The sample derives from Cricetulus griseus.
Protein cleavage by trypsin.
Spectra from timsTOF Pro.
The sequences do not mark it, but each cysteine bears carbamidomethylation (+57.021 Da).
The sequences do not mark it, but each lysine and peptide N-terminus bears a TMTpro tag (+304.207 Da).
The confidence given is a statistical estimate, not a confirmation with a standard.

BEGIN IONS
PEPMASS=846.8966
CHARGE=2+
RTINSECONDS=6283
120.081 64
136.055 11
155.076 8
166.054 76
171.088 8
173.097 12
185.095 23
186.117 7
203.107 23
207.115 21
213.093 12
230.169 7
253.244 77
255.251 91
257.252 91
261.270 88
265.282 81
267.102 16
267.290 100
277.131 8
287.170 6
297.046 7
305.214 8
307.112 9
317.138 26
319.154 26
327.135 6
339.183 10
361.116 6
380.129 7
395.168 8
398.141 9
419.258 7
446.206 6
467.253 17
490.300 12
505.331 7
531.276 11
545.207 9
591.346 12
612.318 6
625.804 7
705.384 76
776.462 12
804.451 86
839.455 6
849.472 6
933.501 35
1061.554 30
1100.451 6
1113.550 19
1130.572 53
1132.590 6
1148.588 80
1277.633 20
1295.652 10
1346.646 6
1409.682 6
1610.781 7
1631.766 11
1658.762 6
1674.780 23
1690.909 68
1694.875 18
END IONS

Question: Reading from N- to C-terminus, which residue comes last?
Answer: M, that is, methionine.

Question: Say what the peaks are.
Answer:
166.054 y1
267.102 y2
398.141 y3
545.207 y4
419.258 b1
490.300 b2
591.346 b3
705.384 b4
804.451 b5
933.501 b6
1061.554 b7
1148.588 b8
1295.652 b9
380.129 y3-H2O
1130.572 b8-H2O
1277.633 b9-H2O
1409.682 b10-NH3
776.462 a5
120.081 imm. F
305.214 cleaved tag

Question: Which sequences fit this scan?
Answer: {"NATNVEQSFMTM(ox)": "99%"}

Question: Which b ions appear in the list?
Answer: b1, b2, b3, b4, b5, b6, b7, b8 and b9.